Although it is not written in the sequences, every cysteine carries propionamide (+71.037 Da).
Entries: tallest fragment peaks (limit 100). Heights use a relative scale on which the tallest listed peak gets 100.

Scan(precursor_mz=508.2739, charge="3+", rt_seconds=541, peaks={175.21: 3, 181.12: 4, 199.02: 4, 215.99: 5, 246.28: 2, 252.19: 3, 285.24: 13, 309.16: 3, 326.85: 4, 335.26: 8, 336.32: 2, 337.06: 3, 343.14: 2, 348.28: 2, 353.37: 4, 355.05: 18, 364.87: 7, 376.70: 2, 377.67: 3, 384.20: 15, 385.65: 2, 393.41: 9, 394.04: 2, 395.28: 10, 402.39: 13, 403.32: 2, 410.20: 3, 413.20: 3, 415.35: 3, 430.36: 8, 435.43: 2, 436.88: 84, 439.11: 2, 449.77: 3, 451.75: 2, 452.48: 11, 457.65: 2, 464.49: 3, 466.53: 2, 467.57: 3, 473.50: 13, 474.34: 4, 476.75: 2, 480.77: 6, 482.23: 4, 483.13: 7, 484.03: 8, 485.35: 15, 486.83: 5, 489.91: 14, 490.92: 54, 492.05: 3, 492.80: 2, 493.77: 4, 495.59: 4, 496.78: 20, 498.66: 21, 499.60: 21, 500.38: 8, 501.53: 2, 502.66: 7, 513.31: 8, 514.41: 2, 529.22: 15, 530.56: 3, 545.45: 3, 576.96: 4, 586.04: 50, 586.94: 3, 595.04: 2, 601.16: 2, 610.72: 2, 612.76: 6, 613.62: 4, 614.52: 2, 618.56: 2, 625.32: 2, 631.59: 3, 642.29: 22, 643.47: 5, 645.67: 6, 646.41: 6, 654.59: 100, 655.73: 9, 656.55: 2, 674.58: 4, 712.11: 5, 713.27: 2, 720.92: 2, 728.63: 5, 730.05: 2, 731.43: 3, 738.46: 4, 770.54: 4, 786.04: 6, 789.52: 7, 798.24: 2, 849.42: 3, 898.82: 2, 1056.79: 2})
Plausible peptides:
1. SQHNSALGPTKGGLR (prob. 99%)
Chemical formula: C63H107N23O21
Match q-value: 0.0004
Protein match: Glutamate dehydrogenase (CPZ25_017985, A0A4P9CEG8)
Residues: 59-73
Observed mass: 1521.800 Da
Assignments: 175.21 is y1 | 215.99 is b2 | 335.26 is b3-H2O | 384.20 is y4-H2O or y8-H2O++ | 393.41 is y8++ | 402.39 is y4 | 403.32 is y4 iso1 | 436.88 is y13+++ | 485.35 is y10++ | 529.22 is y11++ | 586.04 is y12++ | 625.32 is b6 | 654.59 is y13++ | 738.46 is b7

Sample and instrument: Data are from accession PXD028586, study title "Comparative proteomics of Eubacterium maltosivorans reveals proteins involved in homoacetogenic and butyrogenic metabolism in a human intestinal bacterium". Organism of origin: Eubacterium maltosivorans. Eubacterium maltosivorans, a human intestinal acetogen, was grown on lactate plus acetate, on H2/CO2, or on glucose to find proteins involved in lactate use and in the Wood-Ljungdahl pathway. Cell proteomes from each growth condition (three biological replicates each) were compared. The protease used was trypsin. MS instrument: LTQ Orbitrap | fragmentation: CID. Fragment masses are of low resolution, good to about 0.5 m/z.